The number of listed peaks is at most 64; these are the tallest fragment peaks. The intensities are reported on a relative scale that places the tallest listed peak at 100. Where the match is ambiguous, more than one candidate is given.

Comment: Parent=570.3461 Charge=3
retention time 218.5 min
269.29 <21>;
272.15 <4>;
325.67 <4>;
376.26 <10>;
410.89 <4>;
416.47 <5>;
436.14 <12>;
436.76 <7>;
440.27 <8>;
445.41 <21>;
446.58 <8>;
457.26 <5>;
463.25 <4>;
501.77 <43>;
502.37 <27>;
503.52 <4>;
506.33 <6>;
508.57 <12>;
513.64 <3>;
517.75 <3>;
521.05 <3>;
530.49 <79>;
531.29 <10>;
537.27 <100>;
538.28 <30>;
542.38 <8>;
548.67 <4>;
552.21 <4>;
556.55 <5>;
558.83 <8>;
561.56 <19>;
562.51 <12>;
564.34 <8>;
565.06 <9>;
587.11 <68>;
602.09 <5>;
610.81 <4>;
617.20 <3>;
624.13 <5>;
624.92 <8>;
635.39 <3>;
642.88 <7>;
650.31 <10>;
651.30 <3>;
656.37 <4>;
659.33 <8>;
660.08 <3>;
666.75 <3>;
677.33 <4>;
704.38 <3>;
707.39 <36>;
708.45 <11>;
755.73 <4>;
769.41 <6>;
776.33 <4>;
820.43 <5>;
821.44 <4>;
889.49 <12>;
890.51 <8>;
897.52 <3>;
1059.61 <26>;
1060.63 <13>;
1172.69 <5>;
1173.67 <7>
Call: [TMT6plex]-LGQFTLIGIPPAPR, probability 0.99
Calculated monoisotopic mass: 1708.0239 Da
Precursor error: -4.3 ppm
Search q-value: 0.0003
Taxon: Rattus norvegicus
Specificity: one end was not made by the enzyme
Explained peaks:
272.15	y2
440.27	y4
537.27	y5
269.29	y5 2+
650.31	y6
325.67	y6 2+
707.39	y7
820.43	y8
410.89	y8 2+
517.75	y10 2+
776.33	b5
889.49	b6
445.41	b6 2+
501.77	b7 2+
1059.61	b8
530.49	b8 2+
1172.69	b9
587.11	b9 2+
635.39	b10 2+
538.28	y5 iso1
651.30	y6 iso1
708.45	y7 iso1
890.51	b6 iso1
1060.63	b8 iso1

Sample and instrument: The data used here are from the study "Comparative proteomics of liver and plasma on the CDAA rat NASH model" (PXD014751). organism=Rattus norvegicus. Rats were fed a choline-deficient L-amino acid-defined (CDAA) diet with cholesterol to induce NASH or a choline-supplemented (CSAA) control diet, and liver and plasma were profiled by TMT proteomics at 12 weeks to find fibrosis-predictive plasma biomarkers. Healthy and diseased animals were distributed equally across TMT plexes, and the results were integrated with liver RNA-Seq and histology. Recorded for this sample: strain: Han Wistar (RjHan:WI); time: 12 weeks on diet; diet: CDAA and CSAA animals mixed in one TMT plex. The enzyme used for digestion was trypsin. Spectra were acquired by CID fragmentation; the instrument was Orbitrap Fusion Lumos. The fragment scans are low resolution (about ±0.5 m/z).